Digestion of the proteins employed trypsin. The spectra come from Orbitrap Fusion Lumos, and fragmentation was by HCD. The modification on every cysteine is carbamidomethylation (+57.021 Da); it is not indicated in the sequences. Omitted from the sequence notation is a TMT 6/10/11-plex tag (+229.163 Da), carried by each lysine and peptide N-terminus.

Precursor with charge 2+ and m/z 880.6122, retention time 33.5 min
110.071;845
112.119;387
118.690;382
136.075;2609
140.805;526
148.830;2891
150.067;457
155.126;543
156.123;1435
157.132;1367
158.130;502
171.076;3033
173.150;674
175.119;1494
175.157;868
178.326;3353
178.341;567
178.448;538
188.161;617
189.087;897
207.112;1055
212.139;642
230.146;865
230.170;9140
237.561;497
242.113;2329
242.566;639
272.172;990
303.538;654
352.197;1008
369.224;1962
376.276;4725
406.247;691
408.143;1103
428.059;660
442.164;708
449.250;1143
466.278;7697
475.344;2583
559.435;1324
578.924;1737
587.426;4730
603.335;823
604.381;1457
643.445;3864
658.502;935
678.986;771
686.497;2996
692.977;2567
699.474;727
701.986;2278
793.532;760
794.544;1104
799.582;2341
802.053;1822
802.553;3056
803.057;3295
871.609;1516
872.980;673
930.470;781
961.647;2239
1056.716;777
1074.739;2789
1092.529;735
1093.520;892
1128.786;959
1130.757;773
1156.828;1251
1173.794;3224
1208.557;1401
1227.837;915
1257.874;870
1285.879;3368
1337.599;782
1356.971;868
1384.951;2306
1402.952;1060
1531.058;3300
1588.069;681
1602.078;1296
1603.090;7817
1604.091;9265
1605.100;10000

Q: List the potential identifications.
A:
1. KVIKEVK (0.99)

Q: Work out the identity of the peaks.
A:
- 230.170: intact tag
- 376.276: y1
- 475.344: y2
- 559.435: a1
- 578.924: b4++
- 587.426: b1
- 604.381: y3
- 643.445: b5++
- 658.502: a2
- 686.497: b2
- 692.977: b6++
- 799.582: b3
- 871.609: parent-H2O++
- 961.647: y4
- 1056.716: y5-H2O
- 1074.739: y5
- 1156.828: b4
- 1173.794: y6
- 1285.879: b5
- 1384.951: b6

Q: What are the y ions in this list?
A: y1, y2, y3, y4, y5 and y6.

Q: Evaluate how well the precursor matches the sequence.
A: The deviation from the calculated m/z of 880.6126 is -0.5 ppm.

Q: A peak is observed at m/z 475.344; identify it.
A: Identity of m/z 475.344: y2 - the last 2 residues (VK), charge 1+.